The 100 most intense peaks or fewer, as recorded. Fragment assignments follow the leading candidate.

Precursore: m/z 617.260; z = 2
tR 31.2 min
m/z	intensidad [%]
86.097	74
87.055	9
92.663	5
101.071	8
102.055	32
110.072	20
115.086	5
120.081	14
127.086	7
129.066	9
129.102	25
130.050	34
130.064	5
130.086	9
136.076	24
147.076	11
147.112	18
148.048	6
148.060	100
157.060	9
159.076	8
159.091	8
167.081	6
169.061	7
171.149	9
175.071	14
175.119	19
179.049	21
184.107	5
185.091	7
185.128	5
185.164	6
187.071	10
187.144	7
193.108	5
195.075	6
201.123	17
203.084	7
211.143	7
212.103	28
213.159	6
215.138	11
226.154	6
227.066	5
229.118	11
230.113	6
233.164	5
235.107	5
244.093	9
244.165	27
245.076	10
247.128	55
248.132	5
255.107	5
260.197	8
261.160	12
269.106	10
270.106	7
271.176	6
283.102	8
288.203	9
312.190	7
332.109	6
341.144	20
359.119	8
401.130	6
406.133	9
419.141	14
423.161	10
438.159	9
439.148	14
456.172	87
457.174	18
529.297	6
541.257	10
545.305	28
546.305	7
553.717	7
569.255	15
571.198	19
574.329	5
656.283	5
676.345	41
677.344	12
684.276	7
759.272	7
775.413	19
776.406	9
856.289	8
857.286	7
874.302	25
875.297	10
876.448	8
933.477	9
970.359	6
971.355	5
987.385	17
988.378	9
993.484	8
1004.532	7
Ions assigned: [(148.060, "y1 +E"), (247.128, "y2 +V"), (175.071, "b2 +SS"), (419.141, "b4 +ED"), (759.272, "b7 +PNE"), (874.302, "b8 +D"), (987.385, "b9 +I"), (130.050, "y1-H2O"), (229.118, "y2-H2O"), (157.060, "b2-H2O"), (401.130, "b4-H2O"), (856.289, "b8-H2O"), (970.359, "b9-NH3"), (147.076, "a2"), (332.109, "int(SED)"), (341.144, "int(PNE)"), (359.119, "int(NED)"), (456.172, "int(EDPN)"), (569.255, "int(PNEDI)"), (86.097, "immonium L/I"), (87.055, "immonium N"), (102.055, "immonium E"), (248.132, "y2 isotope"), (457.174, "int(EDPN) isotope"), (857.286, "b8-H2O isotope"), (971.355, "b9-NH3 isotope")]
Rank 1: SSEDPNEDIVE (prob. 99%)
Modifications: none
Chemical formula: C49H76N12O25
Matched intensity: 44%
Bond coverage: 6 of 10
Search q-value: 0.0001
Precursor neutral mass: 1232.505 Da
Cleavage: one end was not made by the enzyme

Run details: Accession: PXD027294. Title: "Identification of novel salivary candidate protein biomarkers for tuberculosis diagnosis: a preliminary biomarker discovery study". Sample organism: Homo sapiens. Sample conditions: material: saliva. Digestion enzyme: trypsin. Instrument used: Q Exactive. Fragmentation used: HCD.